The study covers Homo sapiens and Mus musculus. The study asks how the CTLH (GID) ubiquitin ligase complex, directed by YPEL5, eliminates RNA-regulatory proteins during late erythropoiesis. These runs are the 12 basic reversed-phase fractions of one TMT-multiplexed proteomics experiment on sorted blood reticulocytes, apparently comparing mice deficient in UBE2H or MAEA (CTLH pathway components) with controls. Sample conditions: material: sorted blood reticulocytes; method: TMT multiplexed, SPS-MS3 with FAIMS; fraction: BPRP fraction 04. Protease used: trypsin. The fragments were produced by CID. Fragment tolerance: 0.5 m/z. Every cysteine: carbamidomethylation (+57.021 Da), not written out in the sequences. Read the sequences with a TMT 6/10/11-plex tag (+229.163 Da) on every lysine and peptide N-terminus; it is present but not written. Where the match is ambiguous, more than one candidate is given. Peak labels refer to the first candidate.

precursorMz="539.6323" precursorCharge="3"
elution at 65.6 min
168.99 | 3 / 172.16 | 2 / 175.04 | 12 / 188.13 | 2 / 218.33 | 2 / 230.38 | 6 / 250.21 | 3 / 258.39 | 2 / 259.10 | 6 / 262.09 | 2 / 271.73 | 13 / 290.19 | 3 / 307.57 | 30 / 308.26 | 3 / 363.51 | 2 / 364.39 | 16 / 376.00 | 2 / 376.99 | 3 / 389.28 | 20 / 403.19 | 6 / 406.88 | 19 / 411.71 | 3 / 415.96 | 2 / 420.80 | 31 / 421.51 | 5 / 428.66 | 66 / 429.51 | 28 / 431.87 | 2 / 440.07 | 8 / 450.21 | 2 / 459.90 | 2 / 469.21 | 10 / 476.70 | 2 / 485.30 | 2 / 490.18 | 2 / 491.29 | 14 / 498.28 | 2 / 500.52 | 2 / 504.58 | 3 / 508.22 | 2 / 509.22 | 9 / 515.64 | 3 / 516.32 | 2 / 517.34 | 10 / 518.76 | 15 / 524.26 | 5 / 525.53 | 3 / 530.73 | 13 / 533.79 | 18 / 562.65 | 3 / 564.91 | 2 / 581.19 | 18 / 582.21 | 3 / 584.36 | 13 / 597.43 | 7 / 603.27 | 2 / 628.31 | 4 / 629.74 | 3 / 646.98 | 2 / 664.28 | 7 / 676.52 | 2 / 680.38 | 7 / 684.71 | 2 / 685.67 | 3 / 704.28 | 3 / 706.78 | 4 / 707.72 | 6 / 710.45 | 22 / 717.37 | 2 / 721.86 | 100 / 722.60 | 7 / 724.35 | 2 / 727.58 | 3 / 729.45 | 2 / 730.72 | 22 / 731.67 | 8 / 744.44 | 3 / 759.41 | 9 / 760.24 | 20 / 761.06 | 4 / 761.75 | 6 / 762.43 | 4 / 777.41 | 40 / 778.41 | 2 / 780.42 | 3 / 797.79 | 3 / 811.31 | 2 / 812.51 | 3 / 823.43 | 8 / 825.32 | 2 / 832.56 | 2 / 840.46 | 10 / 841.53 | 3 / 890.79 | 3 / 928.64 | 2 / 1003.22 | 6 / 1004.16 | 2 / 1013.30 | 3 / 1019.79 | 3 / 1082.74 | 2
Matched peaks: [(721.86, "b10++"), (777.41, "y6"), (420.80, "b5++"), (307.57, "b3++"), (710.45, "b4-NH3"), (389.28, "y6++"), (760.24, "y6-NH3"), (533.79, "prec-H2O+++"), (581.19, "y4"), (364.39, "b4++"), (518.76, "b7++"), (584.36, "b8++"), (175.04, "y1"), (840.46, "b5"), (469.21, "b6++"), (680.38, "y5"), (761.06, "y6-NH3 M+1"), (582.21, "y4 M+1"), (841.53, "b5 M+1"), (290.19, "y2"), (450.21, "y3"), (778.41, "y6 M+1")]
Top hit: IRDLLPVMCDR
Posterior probability: 99%
Modifications: only the fixed ones; Calculated monoisotopic mass: 1615.8741 Da; Error: +0.6 ppm; Share of listed intensity explained: 48%; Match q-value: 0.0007; Measured neutral mass: 1615.875 Da; Order not shown by the fragments: I1-D3